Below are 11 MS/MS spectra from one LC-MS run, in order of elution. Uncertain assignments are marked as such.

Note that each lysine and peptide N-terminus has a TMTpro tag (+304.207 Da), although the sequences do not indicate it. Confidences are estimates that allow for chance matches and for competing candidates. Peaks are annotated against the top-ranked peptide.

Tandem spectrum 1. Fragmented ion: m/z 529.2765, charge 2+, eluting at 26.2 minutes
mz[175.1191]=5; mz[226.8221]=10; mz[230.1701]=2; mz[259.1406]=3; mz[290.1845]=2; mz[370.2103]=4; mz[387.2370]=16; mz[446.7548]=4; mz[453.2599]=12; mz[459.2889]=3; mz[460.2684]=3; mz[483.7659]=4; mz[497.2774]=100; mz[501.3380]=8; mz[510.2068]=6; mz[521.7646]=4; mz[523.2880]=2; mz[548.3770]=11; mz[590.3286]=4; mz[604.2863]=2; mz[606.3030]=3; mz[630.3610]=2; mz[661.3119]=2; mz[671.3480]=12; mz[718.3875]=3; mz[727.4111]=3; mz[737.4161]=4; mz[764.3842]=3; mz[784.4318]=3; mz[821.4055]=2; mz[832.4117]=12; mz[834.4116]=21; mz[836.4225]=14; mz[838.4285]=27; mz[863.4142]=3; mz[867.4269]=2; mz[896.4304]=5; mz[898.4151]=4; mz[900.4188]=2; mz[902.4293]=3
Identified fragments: [(175.12, "y1"), (497.28, "p-CH4SO++"), (590.33, "b3-CH4SO"), (606.30, "y6")]
Interpretation: M[Oxidation]MAASAR, moderate, 80%; or MM[Oxidation]AASAR, very weak, 5%
Observed mass: 1056.538 Da

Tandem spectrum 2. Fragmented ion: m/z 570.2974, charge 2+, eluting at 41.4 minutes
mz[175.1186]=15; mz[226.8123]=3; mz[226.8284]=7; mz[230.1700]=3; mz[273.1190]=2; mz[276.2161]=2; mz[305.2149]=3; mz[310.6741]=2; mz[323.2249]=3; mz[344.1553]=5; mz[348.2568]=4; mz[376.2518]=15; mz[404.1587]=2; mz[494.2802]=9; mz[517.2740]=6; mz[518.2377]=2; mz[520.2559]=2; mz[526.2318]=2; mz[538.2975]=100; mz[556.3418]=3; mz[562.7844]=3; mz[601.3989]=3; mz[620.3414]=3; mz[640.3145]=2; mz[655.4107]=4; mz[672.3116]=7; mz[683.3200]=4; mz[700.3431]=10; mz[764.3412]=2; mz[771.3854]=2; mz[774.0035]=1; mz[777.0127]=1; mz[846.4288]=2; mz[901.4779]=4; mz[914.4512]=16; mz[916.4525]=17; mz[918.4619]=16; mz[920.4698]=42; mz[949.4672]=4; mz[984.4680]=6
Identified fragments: [(175.12, "y1"), (273.12, "y2-NH3"), (305.21, "intact tag"), (348.26, "a1"), (376.25, "b1"), (404.16, "y3-NH3"), (520.26, "y4"), (538.30, "p-CH4SO++"), (556.34, "b3-CH4SO"), (620.34, "b3"), (655.41, "b4-CH4SO"), (700.34, "y6-CH4SO"), (764.34, "y6"), (901.48, "b6-CH4SO")]
Interpretation: APM[Oxidation]VMDR, strong, 90%
Modifications: oxidation on M3; Formula: C41[13C]7H83N11[15N]2O14S2; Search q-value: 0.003; Observed mass: 1138.580 Da

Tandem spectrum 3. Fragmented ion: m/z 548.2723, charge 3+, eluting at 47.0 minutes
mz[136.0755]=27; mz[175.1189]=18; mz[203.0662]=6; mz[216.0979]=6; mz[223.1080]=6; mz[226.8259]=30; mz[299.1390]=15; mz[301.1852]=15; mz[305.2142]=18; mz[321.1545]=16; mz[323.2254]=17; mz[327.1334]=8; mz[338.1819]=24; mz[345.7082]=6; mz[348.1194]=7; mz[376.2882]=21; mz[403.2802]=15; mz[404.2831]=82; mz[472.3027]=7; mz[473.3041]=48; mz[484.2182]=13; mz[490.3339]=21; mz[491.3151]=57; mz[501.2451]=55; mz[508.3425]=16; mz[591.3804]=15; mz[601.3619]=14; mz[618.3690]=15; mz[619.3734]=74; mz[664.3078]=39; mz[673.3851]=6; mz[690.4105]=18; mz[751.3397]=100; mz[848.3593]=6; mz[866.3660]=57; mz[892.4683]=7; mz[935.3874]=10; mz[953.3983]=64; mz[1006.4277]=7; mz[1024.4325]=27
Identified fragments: [(136.08, "imm Y"), (175.12, "y1"), (203.07, "SD internal"), (216.10, "SQ internal"), (299.14, "YY-CO internal"), (305.21, "intact tag"), (321.15, "y2-NH3"), (327.13, "YY internal"), (338.18, "y2"), (376.29, "a1"), (404.28, "b1"), (473.30, "b2-H2O"), (484.22, "y3-NH3"), (491.32, "b2"), (501.25, "y3"), (591.38, "a3"), (601.36, "b3-H2O"), (619.37, "b3"), (664.31, "y4"), (673.39, "b4-NH3"), (690.41, "b4"), (751.34, "y5"), (848.36, "y6-H2O"), (866.37, "y6"), (892.47, "b6"), (935.39, "y7-H2O"), (953.40, "y7"), (1006.43, "y8-H2O"), (1024.43, "y8")]
Interpretation: VSQASDSYYYR, very strong, 99%
Modifications: only the fixed ones; Formula: C67[13C]7H108N16[15N]2O24; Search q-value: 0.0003; Observed mass: 1641.795 Da

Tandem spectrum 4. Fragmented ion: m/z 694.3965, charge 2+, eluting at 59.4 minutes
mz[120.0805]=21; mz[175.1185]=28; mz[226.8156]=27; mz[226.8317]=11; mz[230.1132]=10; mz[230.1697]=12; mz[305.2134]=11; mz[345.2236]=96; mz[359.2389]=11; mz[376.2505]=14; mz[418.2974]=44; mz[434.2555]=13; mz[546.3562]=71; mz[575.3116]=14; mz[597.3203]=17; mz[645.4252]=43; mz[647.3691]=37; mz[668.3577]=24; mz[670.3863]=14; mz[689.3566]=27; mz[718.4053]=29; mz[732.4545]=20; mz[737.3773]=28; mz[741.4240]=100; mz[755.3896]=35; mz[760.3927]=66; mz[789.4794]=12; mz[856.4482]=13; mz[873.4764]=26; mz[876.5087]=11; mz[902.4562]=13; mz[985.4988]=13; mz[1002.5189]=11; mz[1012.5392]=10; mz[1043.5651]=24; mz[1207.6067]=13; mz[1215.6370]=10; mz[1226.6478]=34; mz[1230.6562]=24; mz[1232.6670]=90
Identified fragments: [(175.12, "y1"), (305.21, "intact tag"), (345.22, "y3"), (376.25, "b1"), (647.37, "b4"), (670.39, "y6"), (718.41, "b5"), (741.42, "y7"), (856.45, "y8"), (1012.54, "y10"), (1043.57, "b8")]
Interpretation: AGVDAPIDIGR, very strong, 99%
Modifications: only the fixed ones; Formula: C54[13C]7H103N15[15N]2O19; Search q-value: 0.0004; Observed mass: 1386.778 Da
Probably mixed in: IQVSGSSDEIANSELAR, 3+, precursor 694.03. Ions: y3 359.24, b2 546.36, y5 575.31, b3 645.43, y6 689.36, b4 732.45, y7 760.39, b5 789.48, y8 873.48, b6 876.51, y9 1002.52, b9 1207.61

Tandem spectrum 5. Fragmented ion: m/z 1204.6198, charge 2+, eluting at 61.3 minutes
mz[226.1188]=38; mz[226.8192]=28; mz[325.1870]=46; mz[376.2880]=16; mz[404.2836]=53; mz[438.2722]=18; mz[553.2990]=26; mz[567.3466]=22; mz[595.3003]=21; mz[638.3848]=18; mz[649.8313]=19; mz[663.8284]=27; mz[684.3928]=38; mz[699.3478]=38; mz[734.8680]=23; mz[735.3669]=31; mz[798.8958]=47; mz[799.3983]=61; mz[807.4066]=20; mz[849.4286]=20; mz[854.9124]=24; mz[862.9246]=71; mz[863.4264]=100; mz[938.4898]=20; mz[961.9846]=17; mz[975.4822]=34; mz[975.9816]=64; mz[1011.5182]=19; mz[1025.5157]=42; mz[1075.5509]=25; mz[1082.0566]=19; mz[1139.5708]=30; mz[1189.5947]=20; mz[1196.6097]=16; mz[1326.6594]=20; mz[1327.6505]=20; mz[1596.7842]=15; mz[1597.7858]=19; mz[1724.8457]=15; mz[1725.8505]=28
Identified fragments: [(226.12, "QP internal"), (325.19, "PQV internal"), (376.29, "a1"), (404.28, "b1"), (438.27, "PQVL internal"), (553.30, "PQVLD internal"), (567.35, "b2"), (638.38, "b3"), (663.83, "b9++"), (684.39, "y6"), (699.35, "b10++"), (734.87, "b11++"), (735.37, "b11++ isotope"), (798.90, "b12++"), (799.40, "b12++ isotope"), (862.92, "b13++"), (863.43, "b13++ isotope"), (938.49, "b6"), (975.48, "b15++"), (975.98, "b15++ isotope"), (1075.55, "b7"), (1189.59, "b8"), (1326.66, "b9"), (1596.78, "b12"), (1597.79, "b12 isotope"), (1724.85, "b13"), (1725.85, "b13 isotope")]
Interpretation: VYAGNEHNHAAQQPQVLDI, very strong, 99%
Modifications: only the fixed ones; Formula: C99[13C]7H163N29[15N]2O33; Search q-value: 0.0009; Observed mass: 2407.225 Da

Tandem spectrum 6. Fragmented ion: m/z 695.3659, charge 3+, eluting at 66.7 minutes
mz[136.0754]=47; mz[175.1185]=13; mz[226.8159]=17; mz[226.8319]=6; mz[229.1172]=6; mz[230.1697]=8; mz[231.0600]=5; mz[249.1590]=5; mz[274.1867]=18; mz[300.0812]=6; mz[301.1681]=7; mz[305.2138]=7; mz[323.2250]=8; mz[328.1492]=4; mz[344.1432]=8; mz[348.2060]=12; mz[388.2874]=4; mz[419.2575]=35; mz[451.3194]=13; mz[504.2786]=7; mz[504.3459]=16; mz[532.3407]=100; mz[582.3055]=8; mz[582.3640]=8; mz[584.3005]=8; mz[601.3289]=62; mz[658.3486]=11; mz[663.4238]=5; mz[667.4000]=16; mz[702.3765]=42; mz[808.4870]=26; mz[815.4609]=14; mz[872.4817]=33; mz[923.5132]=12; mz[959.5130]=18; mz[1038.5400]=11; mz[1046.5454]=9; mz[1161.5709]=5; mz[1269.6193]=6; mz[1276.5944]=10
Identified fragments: [(136.08, "imm Y"), (175.12, "y1"), (229.12, "ID internal"), (231.06, "DD internal"), (274.19, "y2"), (301.17, "y5++"), (305.21, "intact tag"), (328.15, "PTE internal"), (344.14, "IDD internal"), (419.26, "b1"), (504.28, "y4"), (504.35, "a2"), (532.34, "b2"), (584.30, "y5-NH3"), (601.33, "y5"), (702.38, "y6"), (808.49, "b4"), (815.46, "y7"), (872.48, "y8"), (923.51, "b5"), (959.51, "y9"), (1038.54, "b6"), (1046.55, "y10"), (1161.57, "y11"), (1269.62, "b9"), (1276.59, "y12")]
Interpretation: NIYIDDSSGLTPTEVR, very strong, 99%
Modifications: only the fixed ones; Formula: C84[13C]7H147N21[15N]2O32; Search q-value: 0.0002; Observed mass: 2083.076 Da

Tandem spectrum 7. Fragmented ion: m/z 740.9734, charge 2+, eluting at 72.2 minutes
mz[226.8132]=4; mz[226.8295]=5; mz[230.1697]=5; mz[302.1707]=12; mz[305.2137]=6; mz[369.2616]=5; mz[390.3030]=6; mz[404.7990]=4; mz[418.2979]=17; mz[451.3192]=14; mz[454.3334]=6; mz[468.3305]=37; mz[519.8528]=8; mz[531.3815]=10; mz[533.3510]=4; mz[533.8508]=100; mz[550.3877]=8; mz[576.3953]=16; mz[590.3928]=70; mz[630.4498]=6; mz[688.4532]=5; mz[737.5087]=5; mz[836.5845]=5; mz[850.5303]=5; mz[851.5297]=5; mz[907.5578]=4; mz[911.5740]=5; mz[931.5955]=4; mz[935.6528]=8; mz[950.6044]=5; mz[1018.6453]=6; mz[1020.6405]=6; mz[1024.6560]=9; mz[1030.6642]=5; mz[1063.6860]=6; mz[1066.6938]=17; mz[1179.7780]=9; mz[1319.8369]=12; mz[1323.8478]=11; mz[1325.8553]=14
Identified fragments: [(302.17, "y3"), (305.21, "intact tag"), (533.85, "b4++"), (590.39, "b5++"), (688.45, "b7++"), (836.58, "b2"), (935.65, "b3"), (1066.69, "b4"), (1179.78, "b5")]
Interpretation: KVVMIPVS, very strong, 98%
Modifications: only the fixed ones; Formula: C56[13C]14H123N11[15N]4O16S; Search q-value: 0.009; Observed mass: 1479.932 Da

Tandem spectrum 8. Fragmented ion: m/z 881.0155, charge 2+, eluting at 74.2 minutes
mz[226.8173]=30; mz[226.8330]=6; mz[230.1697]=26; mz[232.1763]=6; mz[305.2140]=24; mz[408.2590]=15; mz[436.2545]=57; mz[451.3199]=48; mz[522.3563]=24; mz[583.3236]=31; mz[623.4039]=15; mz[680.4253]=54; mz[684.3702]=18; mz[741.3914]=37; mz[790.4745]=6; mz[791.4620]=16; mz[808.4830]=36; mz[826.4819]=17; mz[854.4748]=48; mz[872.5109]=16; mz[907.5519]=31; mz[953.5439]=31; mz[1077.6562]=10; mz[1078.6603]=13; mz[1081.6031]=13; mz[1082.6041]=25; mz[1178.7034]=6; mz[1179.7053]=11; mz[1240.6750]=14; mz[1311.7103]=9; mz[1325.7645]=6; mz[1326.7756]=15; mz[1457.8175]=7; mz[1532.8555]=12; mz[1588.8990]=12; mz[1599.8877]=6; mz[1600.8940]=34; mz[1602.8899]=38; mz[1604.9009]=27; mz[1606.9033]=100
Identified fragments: [(305.21, "intact tag"), (408.26, "a1"), (436.25, "b1"), (451.32, "y1"), (522.36, "y2"), (583.32, "b2"), (623.40, "y3"), (680.43, "y4"), (684.37, "b3"), (741.39, "b4"), (790.47, "y5-H2O"), (791.46, "y5-NH3"), (808.48, "y5"), (826.48, "a5"), (854.47, "b5"), (907.55, "y6"), (953.54, "b6"), (1077.66, "y8"), (1078.66, "y8 isotope"), (1081.60, "b7"), (1178.70, "y9"), (1325.76, "y10")]
Interpretation: MFTGIVQGTAK, very strong, 99%
Modifications: only the fixed ones; Formula: C67[13C]14H135N15[15N]4O21S; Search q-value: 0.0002; Observed mass: 1760.016 Da

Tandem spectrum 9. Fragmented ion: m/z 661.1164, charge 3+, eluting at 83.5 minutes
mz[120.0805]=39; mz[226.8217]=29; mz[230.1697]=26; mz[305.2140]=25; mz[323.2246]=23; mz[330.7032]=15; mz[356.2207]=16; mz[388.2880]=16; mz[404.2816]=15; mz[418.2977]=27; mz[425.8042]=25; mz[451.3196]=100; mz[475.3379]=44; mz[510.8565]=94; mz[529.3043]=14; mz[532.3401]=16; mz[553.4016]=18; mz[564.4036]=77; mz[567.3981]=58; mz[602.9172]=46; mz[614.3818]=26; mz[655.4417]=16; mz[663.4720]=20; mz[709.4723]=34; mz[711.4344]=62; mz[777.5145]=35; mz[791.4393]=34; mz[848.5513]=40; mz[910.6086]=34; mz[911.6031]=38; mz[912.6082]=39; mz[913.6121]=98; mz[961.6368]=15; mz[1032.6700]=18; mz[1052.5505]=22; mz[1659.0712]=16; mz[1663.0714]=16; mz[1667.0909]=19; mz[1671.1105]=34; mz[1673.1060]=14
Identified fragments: [(305.21, "intact tag"), (418.30, "b1"), (425.80, "b2++"), (451.32, "y1"), (475.34, "b3++"), (510.86, "b4++"), (564.40, "y2"), (567.40, "b5++"), (602.92, "b6++"), (655.44, "p-NH3+++"), (663.47, "y3"), (709.47, "b8++"), (777.51, "y4"), (848.55, "y5"), (961.64, "y6"), (1032.67, "y7")]
Interpretation: LKVAIANVLK, very strong, 99%
Modifications: only the fixed ones; Formula: C74[13C]21H168N16[15N]6O21; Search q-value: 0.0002; Observed mass: 1980.327 Da

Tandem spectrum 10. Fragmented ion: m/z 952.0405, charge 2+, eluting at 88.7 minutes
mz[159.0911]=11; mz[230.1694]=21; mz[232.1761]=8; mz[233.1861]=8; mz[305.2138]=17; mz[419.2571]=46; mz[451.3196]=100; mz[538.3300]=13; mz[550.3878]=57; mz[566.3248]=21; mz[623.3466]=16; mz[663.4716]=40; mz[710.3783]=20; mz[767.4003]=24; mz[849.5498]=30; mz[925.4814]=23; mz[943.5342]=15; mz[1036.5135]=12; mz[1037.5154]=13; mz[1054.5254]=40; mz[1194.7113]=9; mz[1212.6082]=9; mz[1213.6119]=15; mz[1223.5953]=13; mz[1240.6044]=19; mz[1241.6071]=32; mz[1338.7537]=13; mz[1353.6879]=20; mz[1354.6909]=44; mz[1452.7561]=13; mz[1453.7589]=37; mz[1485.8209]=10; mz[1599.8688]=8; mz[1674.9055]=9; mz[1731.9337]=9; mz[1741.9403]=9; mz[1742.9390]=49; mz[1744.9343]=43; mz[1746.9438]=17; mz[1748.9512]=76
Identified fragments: [(159.09, "imm W"), (305.21, "intact tag"), (419.26, "b1"), (451.32, "y1"), (538.33, "a2"), (550.39, "y2"), (566.32, "b2"), (623.35, "b3"), (663.47, "y3"), (710.38, "b4"), (767.40, "b5"), (849.55, "y4"), (1036.51, "b7-H2O"), (1037.52, "b7-H2O isotope"), (1054.53, "b7"), (1212.61, "a8"), (1240.60, "b8"), (1353.69, "b9"), (1452.76, "b10")]
Interpretation: NFGSGWTWLVK, very strong, 99%
Modifications: only the fixed ones; Formula: C79[13C]14H137N17[15N]4O21; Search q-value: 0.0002; Observed mass: 1902.066 Da

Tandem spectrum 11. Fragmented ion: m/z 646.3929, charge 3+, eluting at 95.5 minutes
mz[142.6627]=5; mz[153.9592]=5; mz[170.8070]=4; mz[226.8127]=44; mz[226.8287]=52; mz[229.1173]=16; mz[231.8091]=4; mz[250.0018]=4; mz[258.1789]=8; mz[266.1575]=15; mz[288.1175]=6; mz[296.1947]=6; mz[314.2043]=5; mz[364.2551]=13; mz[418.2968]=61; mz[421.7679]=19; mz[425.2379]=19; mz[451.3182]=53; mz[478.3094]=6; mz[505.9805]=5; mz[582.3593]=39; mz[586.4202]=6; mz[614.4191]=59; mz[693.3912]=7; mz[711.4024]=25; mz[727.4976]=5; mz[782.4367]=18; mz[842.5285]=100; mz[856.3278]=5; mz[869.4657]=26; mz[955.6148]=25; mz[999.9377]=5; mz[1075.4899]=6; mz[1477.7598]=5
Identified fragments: [(229.12, "LD internal"), (288.12, "SAE internal"), (296.19, "LIS-H2O internal"), (314.20, "LIS internal"), (418.30, "b1"), (425.24, "PVLD internal"), (451.32, "y1"), (582.36, "y2"), (586.42, "a3"), (614.42, "b3"), (693.39, "y3-H2O"), (711.40, "y3"), (727.50, "b4"), (782.44, "y4"), (842.53, "b5"), (869.47, "y5"), (955.61, "b6")]
Interpretation: LPVLDLISAEMK, very strong, 99%
Modifications: only the fixed ones; Formula: C76[13C]14H155N15[15N]4O24S; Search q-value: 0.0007; Observed mass: 1936.157 Da

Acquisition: Protease for the digest: trypsin. Spectrometer: Orbitrap Fusion Lumos.